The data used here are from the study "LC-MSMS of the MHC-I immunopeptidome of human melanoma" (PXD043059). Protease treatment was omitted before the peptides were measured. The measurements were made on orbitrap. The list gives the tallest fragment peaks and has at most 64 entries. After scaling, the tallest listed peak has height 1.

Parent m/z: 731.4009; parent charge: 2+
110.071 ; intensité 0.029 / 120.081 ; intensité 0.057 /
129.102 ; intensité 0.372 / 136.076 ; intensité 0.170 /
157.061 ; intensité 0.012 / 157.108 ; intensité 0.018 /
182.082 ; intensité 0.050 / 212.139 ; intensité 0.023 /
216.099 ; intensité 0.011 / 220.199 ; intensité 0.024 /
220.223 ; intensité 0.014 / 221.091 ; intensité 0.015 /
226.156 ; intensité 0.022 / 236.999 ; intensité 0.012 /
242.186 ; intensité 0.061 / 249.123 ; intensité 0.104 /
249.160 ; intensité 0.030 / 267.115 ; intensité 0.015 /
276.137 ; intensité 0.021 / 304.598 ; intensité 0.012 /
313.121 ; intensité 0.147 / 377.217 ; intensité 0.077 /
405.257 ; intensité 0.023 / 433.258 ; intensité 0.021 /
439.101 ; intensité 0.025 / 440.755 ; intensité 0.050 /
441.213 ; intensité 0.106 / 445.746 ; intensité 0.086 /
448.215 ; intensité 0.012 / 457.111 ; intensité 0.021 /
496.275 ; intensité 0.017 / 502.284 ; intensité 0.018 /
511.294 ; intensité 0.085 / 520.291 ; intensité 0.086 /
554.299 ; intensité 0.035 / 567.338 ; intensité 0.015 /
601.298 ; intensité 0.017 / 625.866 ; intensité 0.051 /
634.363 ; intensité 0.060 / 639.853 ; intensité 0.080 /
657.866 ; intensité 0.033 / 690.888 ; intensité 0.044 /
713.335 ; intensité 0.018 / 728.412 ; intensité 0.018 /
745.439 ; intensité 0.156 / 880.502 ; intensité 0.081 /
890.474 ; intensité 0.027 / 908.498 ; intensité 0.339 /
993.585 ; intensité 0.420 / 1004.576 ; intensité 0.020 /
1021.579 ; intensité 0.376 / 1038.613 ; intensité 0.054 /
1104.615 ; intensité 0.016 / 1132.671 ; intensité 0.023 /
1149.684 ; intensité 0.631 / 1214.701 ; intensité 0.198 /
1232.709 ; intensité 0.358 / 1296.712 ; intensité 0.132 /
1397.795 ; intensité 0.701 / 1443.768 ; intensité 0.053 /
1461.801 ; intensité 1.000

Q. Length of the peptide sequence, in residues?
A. Residue count: 11.

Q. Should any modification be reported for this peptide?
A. Yes, the peptide bears oxidation on M10.

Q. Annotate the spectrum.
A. 313.121 y2+ +M(ox)F, 441.213 y3+ +K, 554.299 y4+ +I, 433.258 b3+ +RYL, 520.291 b4+ +S, 745.439 b6+ +PK, 908.498 b7+ +Y, 1021.579 b8+ +I, 511.294 b8++, 1149.684 b9+ +K, 1296.712 b10+ +M(ox), 249.123 y2-CH4SO+, 377.217 y3-CH4SO+, 502.284 b4-H2O+, 728.412 b6-NH3+, 890.474 b7-H2O+, 445.746 b7-H2O++, 1232.709 b10-CH4SO+, 639.853 b10-H2O++, 405.257 a3+, 880.502 a7+, 993.585 a8+, 120.081 immonium F, 136.076 immonium Y

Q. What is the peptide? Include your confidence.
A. RYLSPKYIKM(ox)F
How sure: very strong, 99%
Other possibilities: n/a